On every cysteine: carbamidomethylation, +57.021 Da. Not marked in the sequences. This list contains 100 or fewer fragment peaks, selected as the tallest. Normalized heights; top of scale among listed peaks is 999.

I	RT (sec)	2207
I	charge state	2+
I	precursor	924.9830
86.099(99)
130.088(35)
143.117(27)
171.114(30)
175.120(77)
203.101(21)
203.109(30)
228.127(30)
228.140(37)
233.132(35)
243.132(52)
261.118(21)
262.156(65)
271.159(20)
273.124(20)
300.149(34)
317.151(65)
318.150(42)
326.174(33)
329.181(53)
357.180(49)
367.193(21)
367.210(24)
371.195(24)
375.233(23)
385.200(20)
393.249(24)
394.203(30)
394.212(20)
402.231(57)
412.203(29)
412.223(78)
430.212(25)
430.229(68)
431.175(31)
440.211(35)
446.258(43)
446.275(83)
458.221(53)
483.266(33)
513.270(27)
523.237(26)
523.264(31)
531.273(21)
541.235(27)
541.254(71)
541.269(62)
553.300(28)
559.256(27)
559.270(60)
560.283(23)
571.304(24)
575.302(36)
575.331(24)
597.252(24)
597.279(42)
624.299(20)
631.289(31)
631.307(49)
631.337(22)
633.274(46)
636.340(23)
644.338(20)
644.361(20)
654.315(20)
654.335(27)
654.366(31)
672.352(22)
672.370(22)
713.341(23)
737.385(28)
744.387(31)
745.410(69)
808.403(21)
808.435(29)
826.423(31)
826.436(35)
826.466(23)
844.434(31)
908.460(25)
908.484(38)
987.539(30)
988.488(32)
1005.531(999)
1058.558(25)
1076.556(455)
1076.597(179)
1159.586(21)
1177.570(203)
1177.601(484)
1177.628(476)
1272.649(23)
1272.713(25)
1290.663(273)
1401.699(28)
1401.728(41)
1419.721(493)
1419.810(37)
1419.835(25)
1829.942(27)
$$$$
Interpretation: TTGGLELTAPYGLEAISR
Probability: 99%
Elemental formula: C81H133N21O28; Calculated monoisotopic mass: 1847.9629 Da; Matched intensity: 56%; Precursor neutral mass: 1847.951 Da; Order taken from the database: G12-E14
Peak annotations: 175.120 y1 | 262.156 y2 | 375.233 y3 | 446.275 y4 | 745.410 y7 | 908.484 y8 | 1005.531 y9 | 1076.556 y10 | 1177.628 y11 | 1419.721 y13 | 203.101 b2 | 317.151 b4 | 430.229 b5 | 559.270 b6 | 672.352 b7 | 844.434 b9 | 987.539 y9-H2O | 1058.558 y10-H2O | 1272.713 y12-H2O | 1401.728 y13-H2O | 412.223 b5-H2O | 541.269 b6-H2O | 654.335 b7-H2O | 826.436 b9-H2O | 402.231 a5 | 531.273 a6 | 644.361 a7 | 143.117 internal-GL-CO | 171.114 internal-GL | 243.132 internal-LE | 329.181 internal-TGGL | 631.307 internal-PYGLEA | 86.099 immonium L/I

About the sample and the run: Material from Streptomyces globisporus was analysed. Streptomyces isolates from the rhizosphere of wild medicinal plants are screened for novel bioactive compounds, with shotgun proteomics used to support discovery and characterization. Isolates were grown in ISP-4 broth for three days and their intracellular proteins were profiled. Recorded for this sample: material: mycelium; setting: rhizosphere isolate of wild medicinal plants; medium: ISP-4 broth; time: 3 days growth; extract: intracellular proteins, tryptic digest. Proteins were cut into peptides with trypsin. The mass spectrometer was TripleTOF 5600.